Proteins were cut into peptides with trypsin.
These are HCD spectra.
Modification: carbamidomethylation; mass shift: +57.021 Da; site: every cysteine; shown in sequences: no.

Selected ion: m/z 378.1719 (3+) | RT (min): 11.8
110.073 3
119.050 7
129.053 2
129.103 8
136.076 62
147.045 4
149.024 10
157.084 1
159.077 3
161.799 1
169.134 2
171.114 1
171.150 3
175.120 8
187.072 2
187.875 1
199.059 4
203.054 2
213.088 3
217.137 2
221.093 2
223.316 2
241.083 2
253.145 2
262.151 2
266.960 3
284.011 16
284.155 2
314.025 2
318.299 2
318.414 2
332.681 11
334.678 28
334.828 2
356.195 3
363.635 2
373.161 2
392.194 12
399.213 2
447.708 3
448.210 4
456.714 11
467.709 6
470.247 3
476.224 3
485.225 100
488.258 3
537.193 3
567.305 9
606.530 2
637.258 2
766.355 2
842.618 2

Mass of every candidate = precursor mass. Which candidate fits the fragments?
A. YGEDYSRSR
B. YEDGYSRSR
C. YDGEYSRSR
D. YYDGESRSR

Option A, YGEDYSRSR.

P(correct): 99%
Interpreted peaks:
y8^2	485.225
Imm-Y	136.076
y5^2	334.678
y6^2	392.194
y7^2	456.714
y1	175.120
y8-18^2	476.224
y4-17	488.258
int(GE-28)	159.077
y7-18^2	447.708
y4^2	253.145
y2	262.151
int(GE)	187.072
y6-17	766.355
b2	221.093